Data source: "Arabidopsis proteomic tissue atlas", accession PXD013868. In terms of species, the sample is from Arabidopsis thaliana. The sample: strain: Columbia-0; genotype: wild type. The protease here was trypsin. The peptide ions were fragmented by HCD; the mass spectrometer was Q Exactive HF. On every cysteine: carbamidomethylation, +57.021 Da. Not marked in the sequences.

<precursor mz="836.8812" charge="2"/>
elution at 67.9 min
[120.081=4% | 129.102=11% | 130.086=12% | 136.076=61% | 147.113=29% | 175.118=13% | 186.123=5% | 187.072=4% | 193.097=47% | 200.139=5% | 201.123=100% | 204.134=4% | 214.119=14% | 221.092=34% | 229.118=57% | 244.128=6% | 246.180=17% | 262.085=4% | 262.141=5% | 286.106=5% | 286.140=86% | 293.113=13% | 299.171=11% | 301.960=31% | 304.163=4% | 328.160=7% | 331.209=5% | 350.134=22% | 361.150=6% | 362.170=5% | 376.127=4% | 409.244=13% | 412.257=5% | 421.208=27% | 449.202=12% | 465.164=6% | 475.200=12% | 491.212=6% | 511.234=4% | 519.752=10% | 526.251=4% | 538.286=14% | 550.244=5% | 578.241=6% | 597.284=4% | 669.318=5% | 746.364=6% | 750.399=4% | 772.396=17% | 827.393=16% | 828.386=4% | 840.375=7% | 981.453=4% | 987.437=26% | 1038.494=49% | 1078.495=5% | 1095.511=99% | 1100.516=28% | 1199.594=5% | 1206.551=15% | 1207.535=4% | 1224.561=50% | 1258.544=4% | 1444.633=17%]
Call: DIGYEGPNGTMEYVK
Reliability: 99%
Lower-ranked matches: none in contention
PTMs: none
Elemental formula: C73H109N17O26S
Mass error: +1.7 ppm
Stretches of unproven order: D1-I2, P7-N8, G9-T10
Ions assigned: a2 (201.123); y10 (1095.511); b3 (286.140); immonium Y (136.076); b2 (229.118); y11 (1224.561); y9 (1038.494); int. GY-CO (193.097); int. GY (221.092); y1 (147.113); a4 (421.208); int. GYE (350.134); y2 (246.180); y13 (1444.633); y7 (827.393); y11-H2O (1206.551); y4 (538.286); y3 (409.244); int. YE (293.113); b4 (449.202); y1-NH3 (130.086); y1-H2O (129.102); y9++ (519.752); b5 (578.241); y5 (669.318); y10-NH3 (1078.495); int. EG (187.072); y9-NH3++ (511.234); y11-NH3 (1207.535)